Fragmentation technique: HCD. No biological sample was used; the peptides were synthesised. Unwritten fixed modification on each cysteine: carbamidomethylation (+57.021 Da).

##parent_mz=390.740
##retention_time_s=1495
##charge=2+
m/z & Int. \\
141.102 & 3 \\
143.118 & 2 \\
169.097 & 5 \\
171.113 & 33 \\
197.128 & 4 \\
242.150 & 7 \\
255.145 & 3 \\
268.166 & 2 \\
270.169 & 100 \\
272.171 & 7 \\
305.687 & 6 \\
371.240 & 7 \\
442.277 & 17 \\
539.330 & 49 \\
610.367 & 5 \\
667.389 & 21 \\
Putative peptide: LGAPAVPR (99%)
Molecular formula: C35H61N11O9 | Calculated monoisotopic mass: 779.4654 Da | Backbone bonds with an ion: 6 of 7 | Precursor neutral mass: 779.465 Da
Explained peaks: 272.171 = y2+ | 371.240 = y3+ | 442.277 = y4+ | 539.330 = y5+ | 270.169 = y5++ | 610.367 = y6+ | 305.687 = y6++ | 667.389 = y7+ | 171.113 = b2+ | 242.150 = b3+ | 255.145 = y2-NH3+ | 143.118 = a2+ | 141.102 = internal-AP-CO | 169.097 = internal-AP | 197.128 = internal-VP | 268.166 = internal-PAV